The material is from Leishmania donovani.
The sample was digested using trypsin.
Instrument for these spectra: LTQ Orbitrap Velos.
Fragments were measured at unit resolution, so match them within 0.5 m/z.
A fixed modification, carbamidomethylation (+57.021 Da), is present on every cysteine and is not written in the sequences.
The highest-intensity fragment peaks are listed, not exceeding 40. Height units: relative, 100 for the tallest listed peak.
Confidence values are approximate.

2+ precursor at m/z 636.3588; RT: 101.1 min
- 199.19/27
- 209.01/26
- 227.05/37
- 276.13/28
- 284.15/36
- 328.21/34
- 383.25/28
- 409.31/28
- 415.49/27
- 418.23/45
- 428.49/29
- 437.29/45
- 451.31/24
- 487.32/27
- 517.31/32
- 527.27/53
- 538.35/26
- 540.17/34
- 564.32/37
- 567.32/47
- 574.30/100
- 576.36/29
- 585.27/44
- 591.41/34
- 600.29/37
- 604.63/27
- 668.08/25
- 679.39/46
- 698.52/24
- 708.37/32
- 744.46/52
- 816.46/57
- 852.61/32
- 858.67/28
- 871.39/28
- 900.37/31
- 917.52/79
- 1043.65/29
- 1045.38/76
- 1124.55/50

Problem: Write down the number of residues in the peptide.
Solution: Residues: 12.

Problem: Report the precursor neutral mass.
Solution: Applying (m/z − 1.00728) × 2 yields 1270.703 Da.

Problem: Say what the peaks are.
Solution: 199.19 [a2], 227.05 [b2], 284.15 [b3], 418.23 [y3], 517.31 [y4], 567.32 [b6-H2O], 574.30 [y5], 585.27 [b6], 698.52 [b7], 816.46 [y7], 917.52 [y8], 1045.38 [y10]

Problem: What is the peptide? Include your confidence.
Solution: LLGATELGVNER
Estimated probability: 99%

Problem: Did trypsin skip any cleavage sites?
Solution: Missed cleavages: none.